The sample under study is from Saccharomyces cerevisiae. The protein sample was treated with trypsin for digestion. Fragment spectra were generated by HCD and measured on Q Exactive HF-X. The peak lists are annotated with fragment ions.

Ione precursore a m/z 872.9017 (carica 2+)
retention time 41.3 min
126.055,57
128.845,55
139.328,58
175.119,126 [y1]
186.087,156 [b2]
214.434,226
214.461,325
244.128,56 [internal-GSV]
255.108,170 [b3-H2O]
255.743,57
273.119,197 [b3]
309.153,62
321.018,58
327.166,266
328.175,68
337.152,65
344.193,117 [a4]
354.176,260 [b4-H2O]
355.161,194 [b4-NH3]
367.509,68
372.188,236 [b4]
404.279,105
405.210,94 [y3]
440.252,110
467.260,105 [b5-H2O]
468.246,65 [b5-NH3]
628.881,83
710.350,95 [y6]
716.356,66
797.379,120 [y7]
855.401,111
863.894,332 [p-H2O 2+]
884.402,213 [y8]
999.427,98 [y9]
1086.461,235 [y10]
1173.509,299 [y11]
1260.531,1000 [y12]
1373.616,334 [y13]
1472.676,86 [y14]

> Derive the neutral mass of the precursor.
Evaluating 2 × (m/z − 1.00728) gives 1743.789 Da.

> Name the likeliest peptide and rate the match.
QGSVISSSDSSTGFTER
Estimated probability: 99%

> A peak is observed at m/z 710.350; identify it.
m/z 710.350 is labelled y6, which refers to the last 6 residues (TGFTER), charge 1+.

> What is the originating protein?
Guanine nucleotide-binding protein subunit beta 1 (GPB1, Q08886), residues 89 to 105.